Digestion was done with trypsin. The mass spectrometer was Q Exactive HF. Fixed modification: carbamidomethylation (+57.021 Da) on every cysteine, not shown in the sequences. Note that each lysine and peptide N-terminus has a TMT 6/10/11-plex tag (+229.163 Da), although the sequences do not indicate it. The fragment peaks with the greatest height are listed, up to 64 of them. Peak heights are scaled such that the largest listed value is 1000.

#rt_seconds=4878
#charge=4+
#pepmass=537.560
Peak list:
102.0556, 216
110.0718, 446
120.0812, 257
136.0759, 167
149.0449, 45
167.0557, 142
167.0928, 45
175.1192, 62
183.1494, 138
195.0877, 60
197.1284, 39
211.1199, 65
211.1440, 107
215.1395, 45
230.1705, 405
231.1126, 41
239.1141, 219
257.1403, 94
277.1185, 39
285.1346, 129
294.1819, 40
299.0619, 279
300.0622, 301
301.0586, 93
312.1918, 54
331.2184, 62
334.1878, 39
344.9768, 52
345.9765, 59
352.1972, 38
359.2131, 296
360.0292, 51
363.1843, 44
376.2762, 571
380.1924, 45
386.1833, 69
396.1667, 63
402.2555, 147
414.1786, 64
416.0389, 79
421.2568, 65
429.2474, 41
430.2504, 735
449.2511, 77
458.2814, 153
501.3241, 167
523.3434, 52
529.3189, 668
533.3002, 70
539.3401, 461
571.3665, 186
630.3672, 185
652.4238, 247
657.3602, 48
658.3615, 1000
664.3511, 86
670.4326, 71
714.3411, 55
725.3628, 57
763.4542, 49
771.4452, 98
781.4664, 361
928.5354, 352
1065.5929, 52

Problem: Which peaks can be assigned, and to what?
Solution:
m/z 376.2762: y1 +K
m/z 539.3401: y2 +Y
m/z 652.4238: y3 +L
m/z 781.4664: y4 +E
m/z 928.5354: y5 +F
m/z 1065.5929: y6 +H
m/z 533.3002: y6(2+)
m/z 359.2131: b1 +E
m/z 430.2504: b2 +A
m/z 529.3189: b3 +V
m/z 658.3615: b4 +E
m/z 771.4452: b5 +L
m/z 763.4542: y4-H2O
m/z 331.2184: a1
m/z 402.2555: a2
m/z 501.3241: a3
m/z 630.3672: a4
m/z 183.1494: LP-CO internal
m/z 197.1284: LT-H2O internal
m/z 211.1199: TH-CO internal
m/z 211.1440: LP internal
m/z 215.1395: LT internal
m/z 239.1141: TH internal
m/z 257.1403: HF-CO internal
m/z 277.1185: FE internal
m/z 285.1346: HF internal
m/z 294.1819: PLT-H2O internal
m/z 312.1918: PLT internal
m/z 334.1878: LTH-H2O internal
m/z 352.1972: LTH internal
m/z 386.1833: THF internal
m/z 396.1667: HFE-H2O internal
m/z 414.1786: HFE internal
m/z 449.2511: PLTH internal
m/z 725.3628: PLTHFE internal
m/z 102.0556: imm. E
m/z 110.0718: imm. H
m/z 120.0812: imm. F
m/z 136.0759: imm. Y
m/z 230.1705: cleaved tag

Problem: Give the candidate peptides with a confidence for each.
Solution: EAVELPLTHFELYK - 99%

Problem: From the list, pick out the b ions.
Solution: b1, b2, b3, b4 and b5.

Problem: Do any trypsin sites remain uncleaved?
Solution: It has none.

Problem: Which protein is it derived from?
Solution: 26S proteasome regulatory subunit 6B (Psmc4, P54775), residues 179 to 192.